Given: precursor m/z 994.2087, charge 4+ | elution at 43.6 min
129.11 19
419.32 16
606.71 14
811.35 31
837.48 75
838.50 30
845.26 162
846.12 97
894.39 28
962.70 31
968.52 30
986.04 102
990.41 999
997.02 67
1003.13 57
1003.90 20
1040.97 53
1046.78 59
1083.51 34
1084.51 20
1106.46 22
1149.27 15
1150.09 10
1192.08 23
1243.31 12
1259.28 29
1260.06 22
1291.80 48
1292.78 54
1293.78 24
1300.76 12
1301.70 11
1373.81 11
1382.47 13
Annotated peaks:
y7: 837.48
y8: 968.52
y9: 1083.51
y21³⁺: 811.35
y33³⁺: 1259.28
b27³⁺: 1003.13
b28³⁺: 1046.78
b20-H2O²⁺: 1106.46
b24-H2O²⁺: 1291.80
y7 13C: 838.50
y9 13C: 1084.51
Ranking: {"QASDKEERPSQGDDSENSRLAAEVYKDMPETSFTR": "60%"}

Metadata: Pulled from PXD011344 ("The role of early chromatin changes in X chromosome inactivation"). The sample was obtained from Mus musculus. Conditions of this sample: strain: TX1072 female embryonic stem cell line or derived clone; material: embryonic stem cell nuclear extract; extract: anti-FLAG immunoprecipitation, on-bead digest. Digested with trypsin. Instrument and fragmentation method: Orbitrap Fusion, HCD. Fragment tolerance: 0.5 m/z.